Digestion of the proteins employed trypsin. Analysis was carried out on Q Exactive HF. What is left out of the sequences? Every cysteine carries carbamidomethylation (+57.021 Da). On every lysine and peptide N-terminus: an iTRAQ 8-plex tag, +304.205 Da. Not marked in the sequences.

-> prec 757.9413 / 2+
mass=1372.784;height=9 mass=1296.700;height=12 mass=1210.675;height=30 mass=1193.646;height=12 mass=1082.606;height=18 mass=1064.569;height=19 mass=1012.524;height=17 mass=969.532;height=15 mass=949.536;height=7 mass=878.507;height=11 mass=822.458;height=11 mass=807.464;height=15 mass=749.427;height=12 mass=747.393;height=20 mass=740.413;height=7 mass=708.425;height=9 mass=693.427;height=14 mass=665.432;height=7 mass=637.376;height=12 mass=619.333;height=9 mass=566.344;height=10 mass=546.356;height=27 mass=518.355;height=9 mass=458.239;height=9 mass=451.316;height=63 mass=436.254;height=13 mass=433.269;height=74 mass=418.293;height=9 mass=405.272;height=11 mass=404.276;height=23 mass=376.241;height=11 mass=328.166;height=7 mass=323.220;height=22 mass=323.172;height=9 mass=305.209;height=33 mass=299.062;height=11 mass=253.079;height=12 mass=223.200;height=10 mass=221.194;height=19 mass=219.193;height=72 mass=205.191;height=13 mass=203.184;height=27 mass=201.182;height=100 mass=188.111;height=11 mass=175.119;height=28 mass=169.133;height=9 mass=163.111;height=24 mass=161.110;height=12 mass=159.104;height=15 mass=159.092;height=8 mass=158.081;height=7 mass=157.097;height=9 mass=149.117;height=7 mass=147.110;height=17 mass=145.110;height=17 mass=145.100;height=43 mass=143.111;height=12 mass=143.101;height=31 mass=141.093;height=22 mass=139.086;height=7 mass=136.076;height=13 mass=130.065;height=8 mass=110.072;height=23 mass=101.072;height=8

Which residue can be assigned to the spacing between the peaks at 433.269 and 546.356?
The distance between the peaks is 113.087, which fits the residue mass of leucine or isoleucine (L/I), 113.084.

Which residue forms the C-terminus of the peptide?
Lysine [K].

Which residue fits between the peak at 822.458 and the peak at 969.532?
A difference of 147.074 is observed; it matches phenylalanine (F), residue mass 147.068.

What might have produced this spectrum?
- QLFNAADK (confidence 0.99)

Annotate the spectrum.
imm(Q) 101.07, a1 405.27, b1 433.27, y1 451.32, a2 518.36, b2 546.36, y2 566.34, y3 637.38, a3 665.43, b3 693.43, y4 708.43, prec-NH3++ 749.43, b4 807.46, y5 822.46, b5 878.51, b6 949.54, y6 969.53, b7 1064.57, y7 1082.61

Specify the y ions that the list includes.
y1, y2, y3, y4, y5, y6 and y7.

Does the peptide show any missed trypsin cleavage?
No site was missed.

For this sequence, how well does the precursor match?
-2.2 ppm, based on a calculated m/z of 757.9430.